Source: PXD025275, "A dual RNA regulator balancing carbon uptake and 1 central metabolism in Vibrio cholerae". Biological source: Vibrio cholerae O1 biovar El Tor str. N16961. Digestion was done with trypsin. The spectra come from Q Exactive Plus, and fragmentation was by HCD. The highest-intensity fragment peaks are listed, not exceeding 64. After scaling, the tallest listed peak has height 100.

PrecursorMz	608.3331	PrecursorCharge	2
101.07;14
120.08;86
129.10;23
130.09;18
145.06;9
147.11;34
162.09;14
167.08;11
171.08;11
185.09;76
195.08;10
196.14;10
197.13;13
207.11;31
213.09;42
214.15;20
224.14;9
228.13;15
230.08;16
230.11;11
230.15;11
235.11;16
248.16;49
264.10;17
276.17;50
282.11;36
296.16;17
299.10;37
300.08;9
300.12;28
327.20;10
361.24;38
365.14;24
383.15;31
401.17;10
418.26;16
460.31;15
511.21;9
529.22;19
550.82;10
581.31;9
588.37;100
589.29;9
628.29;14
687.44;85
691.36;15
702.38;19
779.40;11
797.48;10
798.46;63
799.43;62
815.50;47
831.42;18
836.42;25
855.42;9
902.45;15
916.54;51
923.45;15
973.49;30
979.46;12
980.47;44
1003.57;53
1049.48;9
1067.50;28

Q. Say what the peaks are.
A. 147.11 y1, 248.16 y2, 361.24 y3, 460.31 y4, 588.37 y6, 687.44 y7, 815.50 y8, 916.54 y9, 1003.57 y10, 550.82 y11 2+, 213.09 b2, 300.12 b3, 401.17 b4, 529.22 b5, 628.29 b6, 855.42 b9, 129.10 y1-H2O, 130.09 y1-NH3, 230.15 y2-H2O, 797.48 y8-H2O, 195.08 b2-H2O, 282.11 b3-H2O, 383.15 b4-H2O, 511.21 b5-H2O, 185.09 a2, 228.13 int. QV, 230.11 int. TQ, 327.20 int. VGAV, 101.07 immonium Q

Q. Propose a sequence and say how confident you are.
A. DPSTQVGAVITK (confidence 99%)

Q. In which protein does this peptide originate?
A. Deoxycytidylate deaminase, putative (VC_A0840, Q9KLA6), residues 22 to 33.